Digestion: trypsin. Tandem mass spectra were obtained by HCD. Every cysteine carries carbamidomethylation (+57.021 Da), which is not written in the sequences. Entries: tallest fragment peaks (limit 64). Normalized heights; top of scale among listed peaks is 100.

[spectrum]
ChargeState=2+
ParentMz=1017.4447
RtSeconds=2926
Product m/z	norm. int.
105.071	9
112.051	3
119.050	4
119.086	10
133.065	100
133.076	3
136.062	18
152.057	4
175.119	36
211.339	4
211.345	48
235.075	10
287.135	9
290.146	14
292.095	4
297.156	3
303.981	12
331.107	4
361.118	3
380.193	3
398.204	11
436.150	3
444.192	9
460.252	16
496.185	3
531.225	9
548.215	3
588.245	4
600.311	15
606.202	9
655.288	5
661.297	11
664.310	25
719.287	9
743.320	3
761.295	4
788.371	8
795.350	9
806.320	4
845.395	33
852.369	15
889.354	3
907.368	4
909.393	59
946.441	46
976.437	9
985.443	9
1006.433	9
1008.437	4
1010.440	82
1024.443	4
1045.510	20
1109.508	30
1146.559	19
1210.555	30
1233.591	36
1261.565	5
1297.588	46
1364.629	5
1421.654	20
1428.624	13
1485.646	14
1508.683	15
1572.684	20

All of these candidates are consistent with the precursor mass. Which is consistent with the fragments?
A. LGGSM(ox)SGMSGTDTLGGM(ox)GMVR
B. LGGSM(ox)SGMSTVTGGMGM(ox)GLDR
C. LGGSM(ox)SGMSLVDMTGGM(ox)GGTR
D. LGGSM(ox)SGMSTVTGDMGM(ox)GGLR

Final answer: B, LGGSM(ox)SGMSTVTGGMGM(ox)GLDR. Matched b and y ion counts: 7 for A, 15 for B, 7 for C and 12 for D.

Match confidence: very strong, 98%
Matched peaks:
- y1+, 175.119
- y2+, 290.146
- y4+, 460.252
- y6+, 664.310
- y7+, 795.350
- y8+, 852.369
- y9+, 909.393
- y10+, 1010.440
- y11+, 1109.508
- y12+, 1210.555
- y13+, 1297.588
- y14+, 1428.624
- y15+, 1485.646
- y16+, 1572.684
- b11+, 1024.443
- y6-CH4SO+, 600.311
- y8-CH4SO+, 788.371
- y9-CH4SO+, 845.395
- y10-CH4SO+, 946.441
- y11-CH4SO+, 1045.510
- y12-CH4SO+, 1146.559
- y13-CH4SO+, 1233.591
- y14-CH4SO+, 1364.629
- y15-CH4SO+, 1421.654
- y16-CH4SO+, 1508.683
- b4-H2O+, 297.156
- b5-CH4SO+, 398.204
- b5-H2O+, 444.192
- b6-H2O+, 531.225
- b7-H2O+, 588.245
- b8-H2O+, 719.287
- b9-H2O+, 806.320
- b10-H2O+, 907.368
- b11-H2O+, 1006.433
- precursor-CH4SO++, 985.443
- precursor-H2O++, 1008.437
- int(SM(ox)), 235.075
- int(GSM(ox)), 292.095